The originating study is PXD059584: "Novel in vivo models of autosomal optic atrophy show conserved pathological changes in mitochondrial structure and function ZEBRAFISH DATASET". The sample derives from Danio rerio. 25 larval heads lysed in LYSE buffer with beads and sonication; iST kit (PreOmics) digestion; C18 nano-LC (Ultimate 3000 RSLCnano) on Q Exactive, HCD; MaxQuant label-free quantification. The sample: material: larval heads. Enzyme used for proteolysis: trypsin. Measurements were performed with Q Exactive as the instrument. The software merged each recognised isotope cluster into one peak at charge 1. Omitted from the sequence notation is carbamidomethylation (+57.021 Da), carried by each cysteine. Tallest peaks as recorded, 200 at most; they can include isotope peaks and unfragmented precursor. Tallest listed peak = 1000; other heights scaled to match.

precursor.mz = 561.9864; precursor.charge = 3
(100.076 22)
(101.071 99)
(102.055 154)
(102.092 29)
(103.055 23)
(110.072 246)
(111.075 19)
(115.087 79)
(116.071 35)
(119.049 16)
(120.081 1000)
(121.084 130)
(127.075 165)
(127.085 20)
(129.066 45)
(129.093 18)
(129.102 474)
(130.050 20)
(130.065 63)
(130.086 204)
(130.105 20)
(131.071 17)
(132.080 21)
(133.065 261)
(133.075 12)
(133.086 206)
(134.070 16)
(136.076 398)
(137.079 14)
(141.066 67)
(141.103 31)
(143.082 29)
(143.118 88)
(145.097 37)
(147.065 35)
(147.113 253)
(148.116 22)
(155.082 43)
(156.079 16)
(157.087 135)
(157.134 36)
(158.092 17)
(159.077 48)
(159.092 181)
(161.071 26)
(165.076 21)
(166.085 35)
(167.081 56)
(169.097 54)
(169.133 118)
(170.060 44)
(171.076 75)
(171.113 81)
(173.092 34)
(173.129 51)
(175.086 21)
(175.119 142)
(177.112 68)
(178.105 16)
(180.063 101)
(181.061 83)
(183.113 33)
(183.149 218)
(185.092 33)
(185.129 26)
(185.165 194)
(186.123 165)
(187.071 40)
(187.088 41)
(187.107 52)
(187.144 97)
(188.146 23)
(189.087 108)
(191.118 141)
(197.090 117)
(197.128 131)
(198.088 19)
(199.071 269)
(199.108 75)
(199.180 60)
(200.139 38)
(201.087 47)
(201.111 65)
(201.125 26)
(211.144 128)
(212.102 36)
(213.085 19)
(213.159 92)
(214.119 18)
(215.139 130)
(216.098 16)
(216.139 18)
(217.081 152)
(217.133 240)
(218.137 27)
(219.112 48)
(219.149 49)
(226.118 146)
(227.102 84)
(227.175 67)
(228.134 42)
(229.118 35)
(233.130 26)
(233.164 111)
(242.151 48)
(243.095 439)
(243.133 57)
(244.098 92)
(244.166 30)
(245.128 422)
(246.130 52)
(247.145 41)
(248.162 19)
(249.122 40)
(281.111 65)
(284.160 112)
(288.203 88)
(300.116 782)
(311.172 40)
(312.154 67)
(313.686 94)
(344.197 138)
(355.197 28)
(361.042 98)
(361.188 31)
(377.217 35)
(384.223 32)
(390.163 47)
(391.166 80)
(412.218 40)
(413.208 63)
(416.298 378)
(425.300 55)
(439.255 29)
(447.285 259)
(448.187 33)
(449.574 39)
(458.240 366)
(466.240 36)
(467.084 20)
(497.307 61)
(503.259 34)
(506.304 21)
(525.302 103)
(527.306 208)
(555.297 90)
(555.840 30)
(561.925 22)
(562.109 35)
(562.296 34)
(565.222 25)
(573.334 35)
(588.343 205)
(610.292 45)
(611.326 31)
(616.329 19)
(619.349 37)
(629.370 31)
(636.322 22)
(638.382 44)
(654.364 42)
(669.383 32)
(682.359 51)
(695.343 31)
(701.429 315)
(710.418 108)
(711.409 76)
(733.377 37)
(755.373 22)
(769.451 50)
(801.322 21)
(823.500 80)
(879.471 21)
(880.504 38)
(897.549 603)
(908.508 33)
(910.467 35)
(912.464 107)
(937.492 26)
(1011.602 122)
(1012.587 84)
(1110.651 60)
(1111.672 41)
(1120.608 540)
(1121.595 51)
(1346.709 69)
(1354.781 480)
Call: ESLPFVNPVIGDIRK, very high, 99%
Mods: none
Elemental formula: C77H126N20O22
Mass error: +1.1 ppm
Share of listed intensity explained: 32%
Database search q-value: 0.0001
Taxon: Danio rerio
Stretches of unproven order: E1-S2, P8-V9, G11-D12, I13-R14
Fragment matches: imm(F) at 120.081; y8 at 897.549; y12 at 1354.781; y1-18 at 129.102; y3 at 416.298; internal-PFVN at 458.240; y6 at 701.429; b2-18 at 199.071; y1 at 147.113; y5 at 588.343; y1-17 at 130.086; a1 at 102.055; b2 at 217.081; internal-PFV at 344.197; imm(F) M+1 at 121.084; y9 at 1011.602; a2 at 189.087; b3-18 at 312.154; y10 at 1110.651; internal-PFVNPV at 654.364; internal-VNP at 311.172; y3-17^2+ at 200.139; y12-17^2+ at 669.383; internal-FVN at 361.188; y11^2+ at 629.370; y10^2+ at 555.840; y1 M+1 at 148.116; y9^2+ at 506.304